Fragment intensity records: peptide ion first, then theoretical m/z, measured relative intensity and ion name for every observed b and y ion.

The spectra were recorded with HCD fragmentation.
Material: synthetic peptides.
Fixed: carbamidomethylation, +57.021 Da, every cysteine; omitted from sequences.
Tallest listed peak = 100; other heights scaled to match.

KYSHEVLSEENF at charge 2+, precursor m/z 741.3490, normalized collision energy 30
166.086/100 <y1>
280.129/25 <y2>
516.257/15 <b4>
537.267/20 <b9 2+>
601.788/26 <b10 2+>
645.299/15 <b5>
744.367/31 <b6>
857.452/50 <b7>
944.484/15 <b8>
1073.526/13 <b9>
1202.569/27 <b10>

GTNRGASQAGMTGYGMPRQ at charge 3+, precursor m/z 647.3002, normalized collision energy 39
147.076/75 <y1>
159.076/19 <b2>
400.230/55 <y3>
429.220/7 <b4>
531.271/19 <y4>
557.279/9 <b6>
588.292/100 <y5>
644.311/17 <b7>
751.356/37 <y6>
772.370/34 <b8>
808.377/73 <y7>
843.407/12 <b9>
900.428/53 <b10>
909.425/46 <y8>
1031.469/8 <b11>
1097.487/15 <y10>

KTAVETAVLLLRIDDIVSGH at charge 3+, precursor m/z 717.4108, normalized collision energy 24
156.077/76 <y1>
213.098/19 <y2>
230.150/14 <b2>
300.130/29 <y3>
399.199/8 <y4>
400.255/12 <b4>
512.283/23 <y5>
529.298/7 <b5>
562.807/6 <y10 2+>
627.310/14 <y6>
675.891/6 <y12 2+>
701.383/5 <b7>
725.425/5 <y13 2+>
760.943/10 <y14 2+>
762.461/12 <b14 2+>
811.467/23 <y15 2+>
819.975/39 <b15 2+>
875.989/30 <y16 2+>
876.517/29 <b16 2+>
925.523/19 <y17 2+>
926.051/29 <b17 2+>
961.041/52 <y18 2+>
969.567/15 <b18 2+>
998.078/31 <b19 2+>
1011.565/100 <y19 2+>

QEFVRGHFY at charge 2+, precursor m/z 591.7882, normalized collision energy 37
182.081/36 <y1>
258.108/20 <b2>
329.150/39 <y2>
427.717/19 <b7 2+>
466.208/8 <y3>
501.251/30 <b8 2+>
523.230/9 <y4>
660.346/13 <b5>
679.331/26 <y5>
717.368/23 <b6>
778.399/32 <y6>
854.427/59 <b7>
925.468/100 <y7>
1001.495/4 <b8>
1054.510/44 <y8>

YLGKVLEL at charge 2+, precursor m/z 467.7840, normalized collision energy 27
132.102/17 <y1>
261.145/3 <y2>
277.155/23 <b2>
334.176/1 <b3>
374.229/1 <y3>
402.237/2 <b7 2+>
462.271/2 <b4>
473.297/2 <y4>
561.340/4 <b5>
601.392/2 <y5>
658.413/100 <y6>
674.424/9 <b6>
771.497/25 <y7>
803.466/18 <b7>

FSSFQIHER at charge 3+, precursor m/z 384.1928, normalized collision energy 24
175.119/21 <y1>
221.114/14 <y3 2+>
235.108/45 <b2>
277.656/15 <y4 2+>
304.162/29 <y2>
322.140/6 <b3>
341.685/2 <y5 2+>
415.219/8 <y6 2+>
441.220/100 <y3>
458.735/19 <y7 2+>
502.251/25 <y8 2+>
554.305/91 <y4>
682.363/15 <y5>
829.432/3 <y6>

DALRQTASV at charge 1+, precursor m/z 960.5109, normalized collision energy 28
187.071/2 <b2>
300.155/4 <b3>
456.257/19 <b4>
505.262/3 <y5>
584.315/5 <b5>
685.363/2 <b6>
756.400/4 <b7>
774.447/4 <y7>
843.432/10 <b8>
845.484/100 <y8>

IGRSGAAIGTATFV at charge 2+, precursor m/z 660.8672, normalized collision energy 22
118.086/2 <y1>
171.113/1 <b2>
265.155/100 <y2>
327.214/4 <b3>
363.716/1 <b8 2+>
366.202/34 <y3>
392.227/1 <b9 2+>
414.246/2 <b4>
437.239/11 <y4>
442.751/10 <b10 2+>
471.267/2 <b5>
478.270/26 <b11 2+>
528.793/99 <b12 2+>
538.287/5 <y5>
542.305/9 <b6>
575.814/1 <y12 2+>
595.309/28 <y6>
602.328/58 <b13 2+>
604.325/2 <y13 2+>
613.342/22 <b7>
708.393/10 <y7>
726.426/50 <b8>
779.430/3 <y8>
783.447/8 <b9>
884.495/17 <b10>
955.532/38 <b11>
994.520/1 <y11>
1056.580/51 <b12>
1203.648/3 <b13>
1207.643/1 <y13>